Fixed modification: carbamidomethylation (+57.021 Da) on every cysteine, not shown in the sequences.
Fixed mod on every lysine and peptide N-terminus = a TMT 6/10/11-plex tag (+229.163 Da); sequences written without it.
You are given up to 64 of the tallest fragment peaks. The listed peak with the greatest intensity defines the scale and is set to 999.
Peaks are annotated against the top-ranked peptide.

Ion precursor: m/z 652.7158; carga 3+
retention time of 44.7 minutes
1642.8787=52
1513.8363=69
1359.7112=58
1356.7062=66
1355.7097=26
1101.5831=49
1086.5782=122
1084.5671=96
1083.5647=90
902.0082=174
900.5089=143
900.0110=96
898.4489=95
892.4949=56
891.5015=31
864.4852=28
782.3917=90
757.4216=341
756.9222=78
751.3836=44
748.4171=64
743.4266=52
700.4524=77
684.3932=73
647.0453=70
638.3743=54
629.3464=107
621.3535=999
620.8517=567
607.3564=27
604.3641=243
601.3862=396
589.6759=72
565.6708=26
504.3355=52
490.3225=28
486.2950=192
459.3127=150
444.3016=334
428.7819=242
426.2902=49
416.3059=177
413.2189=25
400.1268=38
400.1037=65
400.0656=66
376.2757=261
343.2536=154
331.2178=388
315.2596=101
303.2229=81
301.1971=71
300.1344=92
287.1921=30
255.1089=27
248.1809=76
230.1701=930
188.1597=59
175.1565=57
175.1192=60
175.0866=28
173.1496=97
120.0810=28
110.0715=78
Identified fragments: 230.1701 -> intact tag, 601.3862 -> y3, 331.2178 -> b1, 444.3016 -> b2, 376.2757 -> y1, 428.7819 -> y5^2, 486.2950 -> y6^2, 416.3059 -> a2, 303.2229 -> a1, 756.9222 -> y10^2, 700.4524 -> y4, 301.1971 -> y3^2, 647.0453 -> precursor-NH3^3, 504.3355 -> y2, 743.4266 -> b4, 426.2902 -> b2-H2O, 607.3564 -> y8^2, 413.2189 -> internal IPW(ox)
ID: TIPW(ox)LEDRVPQK - 45% or TIP(ox)WLEDRVPQK - 30%
Positional isomers that this scan does not fully resolve.

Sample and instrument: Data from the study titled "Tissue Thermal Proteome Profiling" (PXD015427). The sample was sourced from Rattus norvegicus. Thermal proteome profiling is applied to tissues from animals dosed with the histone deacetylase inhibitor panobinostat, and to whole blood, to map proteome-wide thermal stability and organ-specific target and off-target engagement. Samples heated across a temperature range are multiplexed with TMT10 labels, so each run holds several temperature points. The protein sample was treated with trypsin for digestion. The spectra come from Q Exactive, and fragmentation was by HCD.